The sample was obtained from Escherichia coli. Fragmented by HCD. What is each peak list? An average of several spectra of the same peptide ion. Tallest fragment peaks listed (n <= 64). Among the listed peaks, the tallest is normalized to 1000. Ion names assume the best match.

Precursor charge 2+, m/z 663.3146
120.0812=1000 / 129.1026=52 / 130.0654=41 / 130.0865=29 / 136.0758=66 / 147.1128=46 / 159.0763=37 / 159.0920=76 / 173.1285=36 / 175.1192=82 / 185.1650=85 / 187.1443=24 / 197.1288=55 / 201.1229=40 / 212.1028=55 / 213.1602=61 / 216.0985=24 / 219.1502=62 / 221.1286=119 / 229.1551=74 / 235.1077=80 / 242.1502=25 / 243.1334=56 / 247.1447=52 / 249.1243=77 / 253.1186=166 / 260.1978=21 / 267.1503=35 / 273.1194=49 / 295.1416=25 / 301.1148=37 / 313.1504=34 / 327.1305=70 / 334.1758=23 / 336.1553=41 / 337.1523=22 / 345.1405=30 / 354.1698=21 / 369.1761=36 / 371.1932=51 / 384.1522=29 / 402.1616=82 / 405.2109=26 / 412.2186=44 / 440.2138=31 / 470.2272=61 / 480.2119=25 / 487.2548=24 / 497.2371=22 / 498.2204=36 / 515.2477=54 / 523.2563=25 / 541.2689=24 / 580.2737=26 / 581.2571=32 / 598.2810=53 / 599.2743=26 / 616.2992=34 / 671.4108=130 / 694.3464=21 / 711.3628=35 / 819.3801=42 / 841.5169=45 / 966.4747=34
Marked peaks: 120.0812 (immonium F) | 159.0763 (b2) | 221.1286 (TF-CO internal) | 235.1077 (y2-H2O) | 243.1334 (EL internal) | 249.1243 (TF internal) | 253.1186 (y2) | 273.1194 (b3) | 301.1148 (GNE internal) | 336.1553 (y3-H2O) | 345.1405 (DGAT internal) | 354.1698 (y3) | 384.1522 (b4-H2O) | 402.1616 (b4) | 487.2548 (a5) | 497.2371 (b5-H2O) | 498.2204 (b5-NH3) | 515.2477 (b5) | 598.2810 (b6-H2O) | 599.2743 (b6-NH3) | 616.2992 (b6) | 711.3628 (b7-H2O)
Sequences that fit:
1. TGNELTLDGATFS	high
PTMs: none
Molecular formula: C56H88N14O23
Explained intensity: 53%
Bonds covered: 7 of 12
Order not fixed by the main ion series: T1-G2, L7-A10, F12-S13